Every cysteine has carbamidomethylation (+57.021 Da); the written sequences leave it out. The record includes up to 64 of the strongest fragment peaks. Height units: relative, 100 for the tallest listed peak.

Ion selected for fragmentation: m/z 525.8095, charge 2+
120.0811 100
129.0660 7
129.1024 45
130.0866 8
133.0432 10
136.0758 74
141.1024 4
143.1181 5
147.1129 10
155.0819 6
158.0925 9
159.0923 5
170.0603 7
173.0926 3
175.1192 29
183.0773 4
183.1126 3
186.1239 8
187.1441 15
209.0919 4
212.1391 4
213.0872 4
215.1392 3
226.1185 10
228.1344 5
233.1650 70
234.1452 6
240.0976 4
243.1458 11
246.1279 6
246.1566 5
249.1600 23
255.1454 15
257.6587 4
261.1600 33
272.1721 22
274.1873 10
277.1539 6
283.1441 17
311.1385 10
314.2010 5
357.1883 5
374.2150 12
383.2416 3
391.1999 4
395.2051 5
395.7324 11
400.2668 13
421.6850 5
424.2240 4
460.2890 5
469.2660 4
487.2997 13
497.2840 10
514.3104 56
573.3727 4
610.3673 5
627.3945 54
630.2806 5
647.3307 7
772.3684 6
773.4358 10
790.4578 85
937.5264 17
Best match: KAWKIYNK
Confidence: toss-up
Also possible: IFNLYPRK, long shot
More than one peptide fits the precursor and some of the fragments.
Measured neutral mass: 1049.604 Da
Interpreted peaks (first sequence): y1-H2O at 129.1024; y1-NH3 at 130.0866; immonium Y at 136.0758; y1 at 147.1129; immonium W at 159.0923; b2-NH3 at 183.1126; y2-H2O at 243.1458; b4(2+) at 257.6587; b5(2+) at 314.2010; b6(2+) at 395.7324; b4-NH3 at 497.2840; b4 at 514.3104; b5-NH3 at 610.3673; b5 at 627.3945; b6-NH3 at 773.4358; b6 at 790.4578

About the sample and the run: Digestion of the proteins employed trypsin. Which instrument and fragmentation? Q Exactive and HCD.